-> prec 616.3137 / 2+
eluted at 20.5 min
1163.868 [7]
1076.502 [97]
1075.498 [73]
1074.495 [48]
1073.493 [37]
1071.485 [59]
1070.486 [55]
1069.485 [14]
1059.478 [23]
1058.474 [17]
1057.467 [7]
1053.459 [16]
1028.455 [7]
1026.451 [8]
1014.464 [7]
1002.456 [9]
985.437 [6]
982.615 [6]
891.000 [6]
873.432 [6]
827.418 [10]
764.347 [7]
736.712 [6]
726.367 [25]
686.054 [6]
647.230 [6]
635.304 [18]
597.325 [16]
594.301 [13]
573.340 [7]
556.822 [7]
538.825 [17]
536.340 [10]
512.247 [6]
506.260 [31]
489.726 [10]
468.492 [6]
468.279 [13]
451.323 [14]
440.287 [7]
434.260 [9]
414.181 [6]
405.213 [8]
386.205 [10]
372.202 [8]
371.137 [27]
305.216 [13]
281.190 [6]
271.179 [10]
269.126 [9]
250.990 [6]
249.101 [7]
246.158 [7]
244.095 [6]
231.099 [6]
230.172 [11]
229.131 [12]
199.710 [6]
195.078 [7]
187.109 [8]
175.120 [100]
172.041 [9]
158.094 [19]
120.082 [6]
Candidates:
#1 (tmtpro)-YEETTER	very likely, 95%
Formula: C46[13C]7H83N11[15N]2O20 | Bond coverage: 5 of 6 | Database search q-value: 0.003 | Protein match: Kelch-like protein 42 (Klhl42, Q8BFQ9) | Position in protein: 210-216 | Taxon: Mus musculus
Labelled peaks:
1163.868 [7] (unassigned)
1076.502 [97] (unassigned)
1075.498 [73] (unassigned)
1074.495 [48] (unassigned)
1073.493 [37] (unassigned)
1071.485 [59] (unassigned)
1070.486 [55] (unassigned)
1069.485 [14] (unassigned)
1059.478 [23] (unassigned)
1058.474 [17] (unassigned)
1057.467 [7] (unassigned)
1053.459 [16] (unassigned)
1028.455 [7] (unassigned)
1026.451 [8] (unassigned)
1014.464 [7] (unassigned)
1002.456 [9] (unassigned)
985.437 [6] (unassigned)
982.615 [6] (unassigned)
891.000 [6] (unassigned)
873.432 [6] (unassigned)
827.418 [10] (b(4))
764.347 [7] (y(6))
736.712 [6] (unassigned)
726.367 [25] (b(3))
686.054 [6] (unassigned)
647.230 [6] (unassigned)
635.304 [18] (y(5))
597.325 [16] (b(2))
594.301 [13] (unassigned)
573.340 [7] (unassigned)
556.822 [7] (unassigned)
538.825 [17] (unassigned)
536.340 [10] (unassigned)
512.247 [6] (unassigned)
506.260 [31] (y(4))
489.726 [10] (unassigned)
468.492 [6] (unassigned)
468.279 [13] (b(1))
451.323 [14] (unassigned)
440.287 [7] (a(1))
434.260 [9] (unassigned)
414.181 [6] (unassigned)
405.213 [8] (y(3))
386.205 [10] (unassigned)
372.202 [8] (unassigned)
371.137 [27] (unassigned)
305.216 [13] (tag ion)
281.190 [6] (unassigned)
271.179 [10] (unassigned)
269.126 [9] (unassigned)
250.990 [6] (unassigned)
249.101 [7] (unassigned)
246.158 [7] (unassigned)
244.095 [6] (unassigned)
231.099 [6] (unassigned)
230.172 [11] (unassigned)
229.131 [12] (unassigned)
199.710 [6] (unassigned)
195.078 [7] (unassigned)
187.109 [8] (unassigned)
175.120 [100] (y(1))
172.041 [9] (unassigned)
158.094 [19] (y(1)-17)
120.082 [6] (unassigned)

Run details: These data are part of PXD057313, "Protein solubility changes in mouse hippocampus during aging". Sample species: Mus musculus. The study examines how protein solubility changes in the mouse hippocampus during aging, profiling soluble and insoluble protein fractions. Samples from different ages and fractions were labelled with 18-plex TMT, pooled, and fractionated by basic pH reverse phase chromatography, so each run holds all conditions. Hippocampal tissue fractions run on short gels, in-gel trypsin digestion, TMT18-plex labelling, pooled, basic pH RP fractionation, nano C18 90 min gradient LC-MS/MS on Orbitrap Exploris 480, data-dependent HCD. Sample details: run type: fraction series; material: hippocampus; fraction: 12. Proteins were proteolysed with trypsin. Note that the data were acquired on Orbitrap Exploris 480 with HCD fragmentation.